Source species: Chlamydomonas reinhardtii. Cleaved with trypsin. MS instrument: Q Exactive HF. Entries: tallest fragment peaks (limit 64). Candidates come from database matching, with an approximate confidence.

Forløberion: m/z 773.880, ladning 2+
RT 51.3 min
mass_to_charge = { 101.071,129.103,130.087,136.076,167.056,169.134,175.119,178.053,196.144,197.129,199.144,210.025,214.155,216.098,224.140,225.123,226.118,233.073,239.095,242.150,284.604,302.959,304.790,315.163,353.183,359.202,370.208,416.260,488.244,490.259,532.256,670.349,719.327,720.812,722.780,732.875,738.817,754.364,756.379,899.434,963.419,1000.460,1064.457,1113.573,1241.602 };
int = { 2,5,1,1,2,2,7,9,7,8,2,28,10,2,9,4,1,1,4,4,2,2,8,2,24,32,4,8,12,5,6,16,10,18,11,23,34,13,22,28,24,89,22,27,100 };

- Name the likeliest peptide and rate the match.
  QLQLTNDM(+15.99)VEPSR
Match confidence: confident
Close rivals: n/a

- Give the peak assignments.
  359.202,y3
353.183,b3-NH3
963.419,y8
1064.457,y9
670.349,y6-CH4SO
488.244,y4
214.155,a2
224.140,b2-H2O
175.119,y1
242.150,b2
370.208,b3
225.123,b2-NH3
101.071,a1

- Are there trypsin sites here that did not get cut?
  No missed sites.

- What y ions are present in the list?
  y1, y3, y4, y8 and y9.

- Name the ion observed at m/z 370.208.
  The m/z 370.208 peak is b3, meaning the first 3 residues (QLQ), charge 1+.